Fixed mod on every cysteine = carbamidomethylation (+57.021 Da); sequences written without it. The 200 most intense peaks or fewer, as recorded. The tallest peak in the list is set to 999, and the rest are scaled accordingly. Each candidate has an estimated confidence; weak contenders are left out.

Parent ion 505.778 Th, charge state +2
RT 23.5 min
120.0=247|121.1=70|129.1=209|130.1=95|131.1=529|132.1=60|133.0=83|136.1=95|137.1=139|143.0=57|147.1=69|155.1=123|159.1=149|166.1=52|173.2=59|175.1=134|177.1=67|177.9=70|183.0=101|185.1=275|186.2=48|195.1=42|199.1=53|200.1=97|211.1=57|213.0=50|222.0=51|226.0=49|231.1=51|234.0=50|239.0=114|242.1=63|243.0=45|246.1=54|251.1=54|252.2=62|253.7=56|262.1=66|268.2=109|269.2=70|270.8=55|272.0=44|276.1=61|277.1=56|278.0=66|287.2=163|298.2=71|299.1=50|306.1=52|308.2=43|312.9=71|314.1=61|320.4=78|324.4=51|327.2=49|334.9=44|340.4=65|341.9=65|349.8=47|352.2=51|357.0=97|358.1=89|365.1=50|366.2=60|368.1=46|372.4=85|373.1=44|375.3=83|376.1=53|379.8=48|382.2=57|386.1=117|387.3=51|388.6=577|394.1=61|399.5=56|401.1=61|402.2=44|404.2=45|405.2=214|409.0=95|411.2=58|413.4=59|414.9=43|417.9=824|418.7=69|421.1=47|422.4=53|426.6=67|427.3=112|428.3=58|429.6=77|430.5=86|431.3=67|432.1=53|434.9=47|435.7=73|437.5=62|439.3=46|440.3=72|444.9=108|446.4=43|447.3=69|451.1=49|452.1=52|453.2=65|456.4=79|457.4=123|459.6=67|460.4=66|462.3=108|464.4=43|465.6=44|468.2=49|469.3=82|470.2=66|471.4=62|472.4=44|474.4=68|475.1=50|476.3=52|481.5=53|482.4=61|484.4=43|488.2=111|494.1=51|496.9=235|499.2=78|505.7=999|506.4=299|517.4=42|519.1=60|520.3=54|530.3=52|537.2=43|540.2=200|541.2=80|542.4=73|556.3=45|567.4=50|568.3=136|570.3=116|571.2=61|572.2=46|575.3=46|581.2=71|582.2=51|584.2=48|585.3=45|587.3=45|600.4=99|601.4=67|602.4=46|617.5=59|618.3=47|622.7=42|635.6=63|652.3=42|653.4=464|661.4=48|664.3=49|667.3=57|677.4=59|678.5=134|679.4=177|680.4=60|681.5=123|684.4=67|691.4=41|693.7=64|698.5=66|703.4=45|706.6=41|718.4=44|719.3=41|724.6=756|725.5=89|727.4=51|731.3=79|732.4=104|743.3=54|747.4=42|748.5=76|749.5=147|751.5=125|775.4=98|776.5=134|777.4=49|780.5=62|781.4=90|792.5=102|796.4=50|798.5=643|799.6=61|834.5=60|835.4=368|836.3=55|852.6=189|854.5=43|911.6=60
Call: SAQAFTHLK[Label:13C(6)15N(2)] [99%]
PTMs: a heavy SILAC label on K9 | Share of listed intensity explained: 17% | Protein match: Nuclear RNA export factor 1 (NXF1, Q9UBU9) | Protein positions: 599-607 | Organism: Homo sapiens
Matched peaks: 155.1 (y1 +K[Label:13C(6)15N(2)]), 268.2 (y2 +L), 405.2 (y3 +H), 653.4 (y5 +FT), 724.6 (y6 +A), 852.6 (y7 +Q), 159.1 (b2 +SA), 287.2 (b3 +Q), 743.3 (b7), 131.1 (a2), 496.9 (p-18^2+), 120.0 (F immonium)

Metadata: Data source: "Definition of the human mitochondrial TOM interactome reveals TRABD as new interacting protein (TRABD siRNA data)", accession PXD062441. Sample organism: Homo sapiens. Sample conditions: strain: HEK293 Flp-In T-REx; material: whole cell lysate; medium: SILAC DMEM high glucose with 10% dialyzed FBS; time: 72 h after siRNA transfection; silac mix: TRABD siRNA versus non-targeting siRNA. Digested with trypsin. Spectra from Orbitrap Ascend, fragmentation method HCD. The fragment scans are low resolution (about ±0.5 m/z).